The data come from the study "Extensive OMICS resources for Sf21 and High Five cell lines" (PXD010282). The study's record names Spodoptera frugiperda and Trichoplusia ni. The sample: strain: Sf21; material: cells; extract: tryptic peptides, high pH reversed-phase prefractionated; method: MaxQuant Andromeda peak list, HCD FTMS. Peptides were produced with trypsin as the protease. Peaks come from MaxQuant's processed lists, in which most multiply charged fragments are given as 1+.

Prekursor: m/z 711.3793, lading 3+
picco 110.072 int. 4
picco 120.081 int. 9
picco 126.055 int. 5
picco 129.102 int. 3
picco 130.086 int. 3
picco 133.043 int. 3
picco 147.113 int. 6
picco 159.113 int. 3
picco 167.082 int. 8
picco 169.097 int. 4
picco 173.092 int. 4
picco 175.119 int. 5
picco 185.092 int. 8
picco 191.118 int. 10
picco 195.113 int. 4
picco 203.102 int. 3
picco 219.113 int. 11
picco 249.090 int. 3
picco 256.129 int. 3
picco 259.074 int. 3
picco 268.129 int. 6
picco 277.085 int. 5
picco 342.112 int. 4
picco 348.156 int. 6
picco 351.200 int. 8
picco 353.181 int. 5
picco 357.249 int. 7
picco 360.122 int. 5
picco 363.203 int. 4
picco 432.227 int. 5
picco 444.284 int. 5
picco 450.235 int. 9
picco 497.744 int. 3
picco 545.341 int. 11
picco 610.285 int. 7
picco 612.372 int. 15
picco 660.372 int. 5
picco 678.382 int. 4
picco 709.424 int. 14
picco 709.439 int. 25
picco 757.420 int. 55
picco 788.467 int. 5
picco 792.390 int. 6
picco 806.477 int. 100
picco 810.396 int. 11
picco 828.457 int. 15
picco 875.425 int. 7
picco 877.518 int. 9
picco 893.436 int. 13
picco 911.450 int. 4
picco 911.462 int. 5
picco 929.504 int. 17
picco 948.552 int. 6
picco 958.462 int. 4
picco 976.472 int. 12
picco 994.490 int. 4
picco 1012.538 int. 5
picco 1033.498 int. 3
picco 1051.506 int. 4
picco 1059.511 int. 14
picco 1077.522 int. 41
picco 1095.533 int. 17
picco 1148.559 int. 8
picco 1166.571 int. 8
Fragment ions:
ion	m/z
y8	806.477
b10-H2O	1095.533
y6	612.372
y7	709.424
b8-H2O	893.436
b7	810.396
y9	877.518
int. PPPAS	450.235
b11-H2O	1166.571
b5	610.285
y3	357.249
y1	147.113
b7-H2O	792.390
y10	948.552
y4	444.284
int. PPAS	353.181
y8-H2O	788.467
int. APPP	363.203
b8	911.450
b9-H2O	994.490
immonium H	110.072
y1-H2O	129.102
int. PAS	256.129
y1-NH3	130.086
b9-H2O++	497.744
Peptide candidates:
* LTHEEVTTTTAAAPPPASPIK: 99%
Mods: none; Theoretical neutral mass: 2131.1161 Da; Share of listed intensity explained: 43%; Bond coverage: 11 of 20; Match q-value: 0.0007; Order not shown by the fragments: L1-E5, V6-T7, T9-A11, P16-A17, P19-I20